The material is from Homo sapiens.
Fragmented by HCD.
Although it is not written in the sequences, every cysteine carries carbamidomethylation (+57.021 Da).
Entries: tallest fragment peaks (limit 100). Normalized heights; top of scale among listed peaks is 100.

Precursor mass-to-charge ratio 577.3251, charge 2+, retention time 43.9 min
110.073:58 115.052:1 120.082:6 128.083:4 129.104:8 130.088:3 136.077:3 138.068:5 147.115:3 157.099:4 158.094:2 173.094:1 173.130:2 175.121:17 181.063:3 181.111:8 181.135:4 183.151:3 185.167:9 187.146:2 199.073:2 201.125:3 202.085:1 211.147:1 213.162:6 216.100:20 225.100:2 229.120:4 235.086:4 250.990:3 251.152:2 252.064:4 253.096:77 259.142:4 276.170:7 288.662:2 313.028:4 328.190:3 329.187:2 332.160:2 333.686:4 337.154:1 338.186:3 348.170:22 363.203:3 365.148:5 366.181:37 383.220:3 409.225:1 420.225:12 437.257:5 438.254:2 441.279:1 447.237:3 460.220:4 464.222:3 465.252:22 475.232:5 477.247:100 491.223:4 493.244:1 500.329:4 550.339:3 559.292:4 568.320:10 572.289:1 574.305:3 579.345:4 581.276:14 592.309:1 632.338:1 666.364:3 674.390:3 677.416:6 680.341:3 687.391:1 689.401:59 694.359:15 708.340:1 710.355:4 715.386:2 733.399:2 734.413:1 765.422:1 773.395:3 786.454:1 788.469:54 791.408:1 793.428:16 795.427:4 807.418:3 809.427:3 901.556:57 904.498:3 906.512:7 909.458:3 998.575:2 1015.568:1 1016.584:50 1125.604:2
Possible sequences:
  HDLVLVGGSTR (prob. 0.50)
  HDIVLVGGSTR (prob. 0.50)
These differ only by I and L, which have the same mass.
Observed mass: 1152.636 Da
Annotation under the best match: immonium H = 110.073; int(GG) = 115.052; int(VG-CO) = 129.104; int(VG) = 157.099; y(1)-NH3 = 158.094; y(1) = 175.121; int(LV-CO) = 185.167; int(DL-CO) = 201.125; int(GGS) = 202.085; int(LV) = 213.162; a(2) = 225.100; int(DL) = 229.120; b(2)-H2O = 235.086; b(2) = 253.096; y(2)-NH3 = 259.142; y(2) = 276.170; y(6)²⁺ = 288.662; int(DLV) = 328.190; a(3) = 338.186; b(3)-H2O = 348.170; y(3) = 363.203; b(3) = 366.181; y(4) = 420.225; a(4) = 437.257; int(DLVL) = 441.279; b(4)-H2O = 447.237; y(5)-NH3 = 460.220; b(4) = 465.252; y(5) = 477.247; y(6)-NH3 = 559.292; precursor-H2O²⁺ = 568.320; y(7) = 689.401; y(8) = 788.469; y(9) = 901.556; y(10)-H2O = 998.575; y(10) = 1016.584